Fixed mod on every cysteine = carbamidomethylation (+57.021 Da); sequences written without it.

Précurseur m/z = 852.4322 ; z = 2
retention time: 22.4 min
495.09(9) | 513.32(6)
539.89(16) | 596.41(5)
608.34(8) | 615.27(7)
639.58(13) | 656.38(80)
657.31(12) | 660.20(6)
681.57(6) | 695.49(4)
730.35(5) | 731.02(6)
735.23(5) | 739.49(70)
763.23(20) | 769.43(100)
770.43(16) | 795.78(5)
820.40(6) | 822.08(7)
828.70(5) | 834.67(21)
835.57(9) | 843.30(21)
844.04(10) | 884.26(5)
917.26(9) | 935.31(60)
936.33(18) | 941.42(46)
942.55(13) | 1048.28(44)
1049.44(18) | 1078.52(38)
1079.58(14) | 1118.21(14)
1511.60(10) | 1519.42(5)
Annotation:
656.38,y5
769.43,y6
941.42,y8
1078.52,y9
539.89,y9(2+)
596.41,y10(2+)
739.49,y13(2+)
513.32,b5
763.23,b7
820.40,b8
935.31,b9
1048.28,b10
730.35,y13-H2O(2+)
495.09,b5-H2O
608.34,b6-H2O
917.26,b9-H2O
1511.60,b14-H2O
735.23,a7
843.30,precursor-H2O(2+)
657.31,y5 13C
770.43,y6 13C
936.33,b9 13C
942.55,y8 13C
1049.44,b10 13C
1079.58,y9 13C
Possible peptides:
* (pyro)-QDAQSLHGDIPQKQR, probability 99%
Modifications: cyclisation to pyroglutamate on the N-terminus
Molecular formula: C71H114N24O25
Calculated monoisotopic mass: 1702.8387 Da
Mass error: +6.5 ppm
Intensity explained: 84%
Backbone bonds with an ion: 7 of 14
Species: Homo sapiens
Measured neutral mass: 1702.850 Da
Stretches of unproven order: Q1-D2, A3-S5, P11-R15

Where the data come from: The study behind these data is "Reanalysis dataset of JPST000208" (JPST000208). This one is from Homo sapiens. The sample: material: cultured cells; health: colorectal cancer; mixed cell lines: SW480 (non-metastatic) and SW620 (metastatic). The protease here was trypsin. For these measurements the instrument was LTQ Orbitrap Velos. Fragment tolerance: 0.5 m/z.